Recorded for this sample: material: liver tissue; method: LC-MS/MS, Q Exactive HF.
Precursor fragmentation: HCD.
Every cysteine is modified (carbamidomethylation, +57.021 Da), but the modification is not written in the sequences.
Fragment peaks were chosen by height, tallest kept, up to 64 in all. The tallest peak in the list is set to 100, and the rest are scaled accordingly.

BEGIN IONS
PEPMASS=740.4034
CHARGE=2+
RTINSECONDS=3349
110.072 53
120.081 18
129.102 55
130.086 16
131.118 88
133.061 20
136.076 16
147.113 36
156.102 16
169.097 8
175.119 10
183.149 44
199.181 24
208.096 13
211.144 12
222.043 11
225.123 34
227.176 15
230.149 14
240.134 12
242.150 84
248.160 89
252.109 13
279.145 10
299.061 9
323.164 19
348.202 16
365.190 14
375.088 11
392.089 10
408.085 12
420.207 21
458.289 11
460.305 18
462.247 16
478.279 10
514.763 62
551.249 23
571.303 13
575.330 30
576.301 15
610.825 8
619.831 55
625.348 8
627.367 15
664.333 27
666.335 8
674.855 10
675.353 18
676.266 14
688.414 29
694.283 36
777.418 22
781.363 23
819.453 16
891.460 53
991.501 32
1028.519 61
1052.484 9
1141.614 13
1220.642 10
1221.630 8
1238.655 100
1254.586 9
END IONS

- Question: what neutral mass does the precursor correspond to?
  Multiplying (m/z − 1.00728) by 2 gives a neutral mass of 1478.792 Da.

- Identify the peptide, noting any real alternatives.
  LQPIHNLLMGDTK
Reliability: near certain, 99%

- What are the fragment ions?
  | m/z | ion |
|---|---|
| 147.113 | y1 |
| 248.160 | y2 |
| 420.207 | y4 |
| 551.249 | y5 |
| 664.333 | y6 |
| 777.418 | y7 |
| 891.460 | y8 |
| 1028.519 | y9 |
| 514.763 | y9++ |
| 571.303 | y10++ |
| 1238.655 | y11 |
| 619.831 | y11++ |
| 242.150 | b2 |
| 129.102 | y1-H2O |
| 130.086 | y1-NH3 |
| 230.149 | y2-H2O |
| 1220.642 | y11-H2O |
| 1221.630 | y11-NH3 |
| 610.825 | y11-H2O++ |
| 674.855 | y12-H2O++ |
| 675.353 | y12-NH3++ |
| 225.123 | b2-NH3 |
| 183.149 | int. PI-CO |
| 199.181 | int. LL-CO |
| 211.144 | int. PI |
| 227.176 | int. LL |
| 252.109 | int. HN |
| 348.202 | int. PIH |
| 365.190 | int. IHN |
| 462.247 | int. PIHN |
| 478.279 | int. IHNL |
| 575.330 | int. PIHNL |
| 688.414 | int. PIHNLL |
| 110.072 | H immonium |

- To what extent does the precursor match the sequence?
  The mass error is +0.5 ppm, as the calculated m/z is 740.4030.

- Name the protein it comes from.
  Catechol O-methyltransferase (COMT, P21964), residues 43 to 55.